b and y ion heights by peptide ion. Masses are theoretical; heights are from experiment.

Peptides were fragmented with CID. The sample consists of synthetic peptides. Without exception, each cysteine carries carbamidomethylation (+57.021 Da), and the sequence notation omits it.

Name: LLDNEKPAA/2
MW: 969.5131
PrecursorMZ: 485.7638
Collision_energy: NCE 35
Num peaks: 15
227.18 25 b2
258.14 12 y3
342.20 9 b3
372.68 2 y7^2
386.24 17 y4
429.22 8 y8^2
441.24 7 b8^2
456.25 4 b4
515.28 6 y5
585.29 9 b5
629.33 14 y6
713.38 7 b6
744.35 100 y7
857.44 5 y8
881.47 2 b8

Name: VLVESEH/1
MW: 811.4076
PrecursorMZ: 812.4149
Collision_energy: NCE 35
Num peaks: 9
285.12 15 y2
312.23 11 b3
372.15 69 y3
441.27 30 b4
501.19 60 y4
528.30 25 b5
600.26 100 y5
657.35 75 b6
713.35 13 y6

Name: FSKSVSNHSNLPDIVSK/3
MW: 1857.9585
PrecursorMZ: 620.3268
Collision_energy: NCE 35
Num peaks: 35
234.14 15 y2
235.11 7 b2
318.67 1 b6^2
329.69 4 y6^2
333.21 5 y3
363.20 8 b3
375.69 1 b7^2
444.22 20 b8^2
446.30 36 y4
450.23 5 b4
486.77 4 y9^2
487.74 33 b9^2
544.76 17 b10^2
549.30 7 b5
555.30 9 y10^2
561.32 4 y5
601.30 64 b11^2
612.32 3 y11^2
636.34 5 b6
649.83 2 b12^2
655.84 10 y12^2
658.38 66 y6
705.37 18 y13^2
707.34 47 b13^2
748.89 100 y14^2
750.38 21 b7
763.88 20 b14^2
771.46 18 y7
812.94 37 y15^2
856.93 17 b16^2
885.50 41 y8
887.44 6 b8
972.54 32 y9
974.47 4 b9
1201.60 2 b11

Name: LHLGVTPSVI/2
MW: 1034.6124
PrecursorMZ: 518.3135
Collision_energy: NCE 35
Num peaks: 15
231.17 3 y2
251.15 6 b2
260.67 1 b5^2
318.20 3 y3
364.23 5 b3
403.23 3 b8^2
415.26 31 y4
421.26 7 b4
452.77 100 b9^2
461.77 32 y9^2
621.37 29 b6
785.48 2 y8
805.46 9 b8
904.53 34 b9
922.54 2 y9

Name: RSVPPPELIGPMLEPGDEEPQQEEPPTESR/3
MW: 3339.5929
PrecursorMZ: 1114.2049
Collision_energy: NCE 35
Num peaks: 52
343.21 6 b3
438.75 1 b8^2
440.26 1 b4
572.33 3 b11^2
589.29 4 y5
637.85 5 b12^2
649.30 19 y11^2
686.35 91 y6
694.39 9 b13^2
713.83 2 y12^2
758.91 28 b14^2
763.41 6 b7
807.44 1 b15^2
815.39 12 y7
835.86 2 y14^2
864.37 1 y15^2
876.49 9 b8
893.46 2 b17^2
912.90 100 y16^2
944.43 9 y8
957.99 6 b18^2
977.42 7 y17^2
989.58 36 b9
1022.51 15 b19^2
1033.96 4 y18^2
1046.60 16 b10
1071.03 4 b20^2
1072.49 10 y9
1099.48 2 y19^2
1135.06 2 b21^2
1148.01 4 y20^2
1176.52 40 y21^2
1199.09 8 b22^2
1200.55 7 y10
1233.06 8 y22^2
1263.61 16 b23^2
1274.69 4 b12
1289.60 3 y23^2
1297.60 18 y11
1328.13 95 b24^2
1387.78 8 b13
1402.65 2 y25^2
1426.64 5 y12
1475.71 3 b27^2
1499.70 36 y27^2
1516.82 34 b14
1549.24 2 y28^2
1555.69 3 y13
1583.75 2 b29^2
1670.71 1 y14
1824.79 17 y16
1953.83 2 y17

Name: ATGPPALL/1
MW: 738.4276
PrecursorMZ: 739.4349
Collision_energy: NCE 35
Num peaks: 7
413.28 4 y4
424.22 4 b5
495.26 23 b6
510.33 45 y5
567.35 55 y6
608.34 100 b7
668.40 1 y7

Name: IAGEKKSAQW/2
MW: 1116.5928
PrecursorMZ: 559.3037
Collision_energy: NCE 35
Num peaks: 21
185.13 14 b2
205.10 7 y1
242.15 5 b3
333.16 4 y2
371.19 11 b4
374.21 5 y6^2
404.19 1 y3
457.26 14 b9^2
467.24 100 y8^2
491.22 2 y4
499.29 3 b5
502.76 87 y9^2
619.32 15 y5
627.38 6 b6
714.41 5 b7
747.41 25 y6
785.45 14 b8
876.46 4 y7
913.51 17 b9
933.48 33 y8
1004.52 4 y9

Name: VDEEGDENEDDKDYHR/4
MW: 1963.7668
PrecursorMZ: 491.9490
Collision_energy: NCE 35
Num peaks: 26
215.10 25 b2
238.12 34 y3^2
312.18 5 y2
344.15 5 b3
359.69 7 y5^2
397.84 14 y9^3
417.20 7 y6^2
440.85 7 y10^3
473.19 11 b4
475.24 34 y3
479.20 9 y11^3
498.20 11 y12^3
530.21 7 b5
539.23 16 y8^2
541.22 11 y13^3
584.23 39 y14^3
596.25 34 y9^2
597.56 7 b15^3
622.57 100 y15^3
645.24 7 b6
660.78 18 y10^2
718.36 7 y5
745.77 30 b13^2
746.80 41 y12^2
774.28 2 b7
811.32 34 y13^2

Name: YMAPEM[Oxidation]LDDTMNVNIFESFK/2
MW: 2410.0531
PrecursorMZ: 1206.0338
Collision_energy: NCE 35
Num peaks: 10
657.32 18 y5
884.45 24 y7
983.52 6 y8
1023.46 100 y17^2
1058.98 29 y18^2
1097.56 12 y9
1228.60 6 y10
1329.65 12 y11
1444.68 12 y12
1559.70 12 y13

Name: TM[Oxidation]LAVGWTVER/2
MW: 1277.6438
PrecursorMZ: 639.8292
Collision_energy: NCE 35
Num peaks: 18
249.09 14 b2
304.16 3 y2
362.17 16 b3
403.23 6 y3
433.21 26 b4
504.28 32 y4
515.79 1 y9^2
532.28 38 b5
589.30 8 b6
690.36 16 y5
747.38 100 y6
775.38 13 b7
846.45 51 y7
876.43 3 b8
917.48 36 y8
975.50 2 b9
1030.57 42 y9
1104.54 3 b10

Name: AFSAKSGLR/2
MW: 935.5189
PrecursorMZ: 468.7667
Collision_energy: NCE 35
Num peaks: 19
175.12 6 y1
219.11 15 b2
280.68 8 y5^2
288.20 19 y2
306.14 10 b3
316.20 6 y6^2
345.22 12 y3
359.71 100 y7^2
377.18 4 b4
381.71 2 b8^2
432.26 64 y4
433.25 51 y8^2
505.28 4 b5
560.35 41 y5
592.31 6 b6
631.39 31 y6
649.33 1 b7
718.42 66 y7
762.41 5 b8

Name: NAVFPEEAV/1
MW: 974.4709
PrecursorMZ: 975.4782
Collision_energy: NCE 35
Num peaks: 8
432.22 4 b4
544.26 100 y5
658.32 2 b6
691.33 74 y6
787.36 23 b7
790.40 11 y7
858.40 69 b8
861.44 2 y8